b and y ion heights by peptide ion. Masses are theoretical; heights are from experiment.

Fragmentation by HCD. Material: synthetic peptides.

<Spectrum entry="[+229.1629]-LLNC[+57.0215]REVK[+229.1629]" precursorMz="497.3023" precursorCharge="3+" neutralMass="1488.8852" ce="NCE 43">
<mz_values>343.25 376.28 380.75 443.76 456.34 460.76 475.34 508.28 517.78 557.82 570.38 574.33 604.39 730.41 1034.56</mz_values>
<intensity_values>77.0 100.0 3.0 19.0 54.0 6.0 50.0 12.0 9.0 2.0 40.0 12.0 37.0 14.0 1.0</intensity_values>
<annotation>"b1" "y1" "y4++" "b5++" "b2" "y5++" "y2" "b6++" "y6++" "b7++" "b3" "y7++" "y3" "b4" "y6"</annotation>
</Spectrum>

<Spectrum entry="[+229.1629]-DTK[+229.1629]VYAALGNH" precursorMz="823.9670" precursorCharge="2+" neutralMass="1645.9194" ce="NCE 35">
<mz_values>156.08 270.12 327.14 345.20 440.23 533.32 568.84 604.36 660.90 689.41 746.43 803.50 902.57 1065.63 1136.67 1207.71 1320.79 1377.81</mz_values>
<intensity_values>100.0 5.0 9.0 25.0 6.0 7.0 17.0 22.0 17.0 15.0 16.0 7.0 7.0 5.0 9.0 13.0 6.0 5.0</intensity_values>
<annotation>"y1" "y2" "y3" "b1" "y4" "b5++" "b6++" "b7++" "b8++" "b9++" "b10++" "b3" "b4" "b5" "b6" "b7" "b8" "b9"</annotation>
</Spectrum>

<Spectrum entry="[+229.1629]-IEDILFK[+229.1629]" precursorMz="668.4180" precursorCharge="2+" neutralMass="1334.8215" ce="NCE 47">
<mz_values>343.25 376.28 472.30 523.34 587.32 636.43 700.41 749.51 813.49 864.54 960.56 993.58</mz_values>
<intensity_values>22.0 37.0 15.0 23.0 100.0 10.0 17.0 4.0 8.0 2.0 1.0 2.0</intensity_values>
<annotation>"b1" "y1" "b2" "y2" "b3" "y3" "b4" "y4" "b5" "y5" "b6" "y6"</annotation>
</Spectrum>

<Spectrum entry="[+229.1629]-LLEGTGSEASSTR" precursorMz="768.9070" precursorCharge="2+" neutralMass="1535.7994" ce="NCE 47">
<mz_values>175.12 276.17 343.25 450.23 456.34 521.27 585.38 642.40 650.31 737.34 743.45 794.36 800.47 887.50 895.41 952.43 1016.55 1081.48 1087.58 1194.56 1362.69</mz_values>
<intensity_values>71.0 14.0 100.0 9.0 43.0 32.0 38.0 23.0 5.0 4.0 12.0 7.0 21.0 14.0 3.0 17.0 8.0 5.0 2.0 6.0 3.0</intensity_values>
<annotation>"y1" "y2" "b1" "y4" "b2" "y5" "b3" "b4" "y6" "y7" "b5" "y8" "b6" "b7" "y9" "y10" "b8" "y11" "b9" "y12" "b12"</annotation>
</Spectrum>